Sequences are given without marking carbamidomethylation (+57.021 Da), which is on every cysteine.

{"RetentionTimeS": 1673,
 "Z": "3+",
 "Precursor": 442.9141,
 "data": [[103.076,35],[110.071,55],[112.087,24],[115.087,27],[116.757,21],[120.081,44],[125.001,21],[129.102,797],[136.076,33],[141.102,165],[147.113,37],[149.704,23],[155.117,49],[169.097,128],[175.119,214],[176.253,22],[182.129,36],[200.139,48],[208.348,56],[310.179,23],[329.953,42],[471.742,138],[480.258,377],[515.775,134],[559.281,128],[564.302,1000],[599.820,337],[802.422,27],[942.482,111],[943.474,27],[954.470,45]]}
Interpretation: KAPAPFRPASER
Confidence in the match: 99%
Modifications: none; Calculated mass: 1325.7204 Da; Error: +0.0 ppm; Explained intensity: 68%; Bond coverage: 6 of 11; Protein's organism: Homo sapiens; Precursor neutral mass: 1325.720 Da; Residues whose order the peaks leave open: P5-R7, P8-E11
Fragment ions: 564.302 -> y10^2, 480.258 -> y8^2, 599.820 -> y11^2, 175.119 -> y1, 141.102 -> int. AP-CO, 471.742 -> y8-NH3^2, 515.775 -> y9^2, 559.281 -> y5, 169.097 -> int. AP, 942.482 -> y8-NH3, 200.139 -> b2, 120.081 -> F immonium, 182.129 -> b2-H2O, 112.087 -> R-NH3 immonium

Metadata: Species sampled: Homo sapiens. Sample conditions: run type: fraction series; material: kidney cortex biopsy, pooled; fraction: gel slice 04. Digest: trypsin. Instrument for these spectra: Q Exactive HF.